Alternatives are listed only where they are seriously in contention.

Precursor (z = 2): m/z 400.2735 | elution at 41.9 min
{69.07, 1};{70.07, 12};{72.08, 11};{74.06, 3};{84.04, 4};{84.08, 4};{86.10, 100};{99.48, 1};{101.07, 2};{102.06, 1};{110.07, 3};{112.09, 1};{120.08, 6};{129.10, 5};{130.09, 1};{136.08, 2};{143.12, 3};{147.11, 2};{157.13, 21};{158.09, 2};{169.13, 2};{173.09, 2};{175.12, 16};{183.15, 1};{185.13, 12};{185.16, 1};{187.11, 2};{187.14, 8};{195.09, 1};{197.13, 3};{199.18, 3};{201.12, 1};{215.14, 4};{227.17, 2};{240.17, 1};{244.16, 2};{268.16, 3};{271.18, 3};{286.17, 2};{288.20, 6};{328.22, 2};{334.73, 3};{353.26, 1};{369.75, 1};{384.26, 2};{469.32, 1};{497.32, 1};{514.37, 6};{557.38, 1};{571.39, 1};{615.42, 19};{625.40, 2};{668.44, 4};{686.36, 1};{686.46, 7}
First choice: LATILLR, 95%
Modified residues: none; Molecular formula: C37H70N10O9; Theoretical neutral mass: 798.5327 Da; Explained intensity: 75%; Bond coverage: 5 of 6; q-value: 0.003; Protein match: CCT-theta (PTTT1_LOCUS34590, A0A8J9S9C1); Residues: 355-361; Taxon: Phaeodactylum tricornutum; Neutral mass: 798.532 Da
Interpreted peaks: 74.06 = immonium T, 86.10 = immonium L/I, 112.09 = immonium R-NH3, 157.13 = a2+, 158.09 = y1-NH3+, 173.09 = int(AT), 175.12 = y1+, 185.13 = b2+, 187.14 = int(TI-CO), 197.13 = int(TI-H2O), 199.18 = int(IL-CO), 215.14 = int(TI), 227.17 = int(IL), 268.16 = b3-H2O+, 271.18 = y2-NH3+, 286.17 = b3+, 288.20 = y2+, 328.22 = int(TIL), 334.73 = y6-H2O++, 384.26 = y3-NH3+, 514.37 = y4+, 615.42 = y5+, 668.44 = y6-H2O+, 686.46 = y6+

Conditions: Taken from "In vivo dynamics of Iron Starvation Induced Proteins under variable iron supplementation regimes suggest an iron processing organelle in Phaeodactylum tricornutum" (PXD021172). Sample: Phaeodactylum tricornutum. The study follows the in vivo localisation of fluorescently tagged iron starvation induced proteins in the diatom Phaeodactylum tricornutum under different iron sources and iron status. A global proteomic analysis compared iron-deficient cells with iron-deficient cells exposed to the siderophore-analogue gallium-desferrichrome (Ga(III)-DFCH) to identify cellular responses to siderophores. Sample details: material: cells. Proteins were proteolysed with trypsin. Acquisition instrument: Q Exactive Plus.